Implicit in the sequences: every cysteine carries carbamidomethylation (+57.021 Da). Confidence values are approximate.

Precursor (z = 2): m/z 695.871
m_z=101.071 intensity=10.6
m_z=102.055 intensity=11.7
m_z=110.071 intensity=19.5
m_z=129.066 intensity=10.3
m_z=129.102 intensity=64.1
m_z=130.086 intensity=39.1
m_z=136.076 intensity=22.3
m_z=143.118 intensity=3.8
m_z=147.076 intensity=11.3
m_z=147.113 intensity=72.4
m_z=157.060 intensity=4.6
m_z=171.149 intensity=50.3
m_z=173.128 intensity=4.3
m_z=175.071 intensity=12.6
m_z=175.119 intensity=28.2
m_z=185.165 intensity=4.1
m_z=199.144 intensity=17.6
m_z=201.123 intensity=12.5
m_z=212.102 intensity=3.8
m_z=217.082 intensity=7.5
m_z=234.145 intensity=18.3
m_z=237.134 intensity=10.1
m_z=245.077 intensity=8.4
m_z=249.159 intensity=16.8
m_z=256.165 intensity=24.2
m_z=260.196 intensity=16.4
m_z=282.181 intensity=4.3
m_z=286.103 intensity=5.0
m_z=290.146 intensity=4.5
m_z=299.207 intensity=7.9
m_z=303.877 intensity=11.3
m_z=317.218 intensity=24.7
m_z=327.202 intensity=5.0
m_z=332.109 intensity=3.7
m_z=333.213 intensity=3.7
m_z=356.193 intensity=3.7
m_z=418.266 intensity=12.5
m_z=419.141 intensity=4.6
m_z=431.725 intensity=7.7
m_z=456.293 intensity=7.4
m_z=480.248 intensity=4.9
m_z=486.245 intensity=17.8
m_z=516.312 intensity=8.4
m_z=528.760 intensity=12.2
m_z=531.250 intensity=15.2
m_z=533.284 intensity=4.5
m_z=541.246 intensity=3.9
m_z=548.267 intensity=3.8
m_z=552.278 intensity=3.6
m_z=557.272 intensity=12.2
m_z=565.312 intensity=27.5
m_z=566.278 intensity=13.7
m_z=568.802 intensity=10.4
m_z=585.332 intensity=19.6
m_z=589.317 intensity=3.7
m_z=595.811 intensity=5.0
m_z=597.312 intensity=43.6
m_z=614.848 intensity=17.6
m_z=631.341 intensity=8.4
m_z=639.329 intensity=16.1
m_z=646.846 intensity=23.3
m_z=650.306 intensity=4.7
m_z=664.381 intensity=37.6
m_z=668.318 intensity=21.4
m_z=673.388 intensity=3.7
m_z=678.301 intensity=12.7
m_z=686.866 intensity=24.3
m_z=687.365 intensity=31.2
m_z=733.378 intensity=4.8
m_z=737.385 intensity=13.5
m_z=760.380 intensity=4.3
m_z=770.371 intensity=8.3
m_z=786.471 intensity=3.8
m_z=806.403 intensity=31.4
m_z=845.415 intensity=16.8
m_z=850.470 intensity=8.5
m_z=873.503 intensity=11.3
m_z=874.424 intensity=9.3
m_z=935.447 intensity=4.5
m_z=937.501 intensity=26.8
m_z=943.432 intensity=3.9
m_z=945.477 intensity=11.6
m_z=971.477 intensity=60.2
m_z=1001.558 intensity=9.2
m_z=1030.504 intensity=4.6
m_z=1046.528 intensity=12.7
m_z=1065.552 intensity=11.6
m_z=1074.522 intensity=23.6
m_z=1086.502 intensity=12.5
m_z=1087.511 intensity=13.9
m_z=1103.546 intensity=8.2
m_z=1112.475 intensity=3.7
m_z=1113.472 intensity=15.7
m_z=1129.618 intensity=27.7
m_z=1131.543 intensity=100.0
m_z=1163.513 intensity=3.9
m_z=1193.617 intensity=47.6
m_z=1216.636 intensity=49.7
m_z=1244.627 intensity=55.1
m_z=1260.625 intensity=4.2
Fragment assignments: 101.071 -> imm Q, 102.055 -> imm E, 129.102 -> y1-H2O, 130.086 -> y1-NH3, 147.113 -> y1, 173.128 -> a2, 201.123 -> b2, 260.196 -> y2, 282.181 -> b3-H2O, 299.207 -> y3-H2O, 317.218 -> y3, 418.266 -> y4, 456.293 -> b4, 528.760 -> b9-H2O++, 557.272 -> b10-H2O++, 566.278 -> b10++, 585.332 -> b5, 595.811 -> y10++, 639.329 -> y11++, 664.381 -> b6-H2O, 686.866 -> precursor-H2O++, 687.365 -> precursor-H2O++ M+1, 806.403 -> y7, 845.415 -> b7, 935.447 -> y8, 1046.528 -> a9, 1074.522 -> b9, 1103.546 -> a10, 1131.543 -> b10, 1216.636 -> a11, 1244.627 -> b11, 1260.625 -> y11-NH3
Rank 1: ISVREPM[Dioxidation]QTGIK
Assignment confidence: fairly confident, 90%
Explained intensity: 47%
Bond coverage: 9 of 11
Organism: Homo sapiens
Measured neutral mass: 1389.727 Da
Order taken from the database: V3-R4, P6-M7

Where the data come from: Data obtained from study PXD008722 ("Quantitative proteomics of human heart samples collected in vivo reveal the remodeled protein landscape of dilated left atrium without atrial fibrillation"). Origin (species): Homo sapiens. The protease used was trypsin. Peptides were fragmented with HCD and the spectra were recorded on Q Exactive.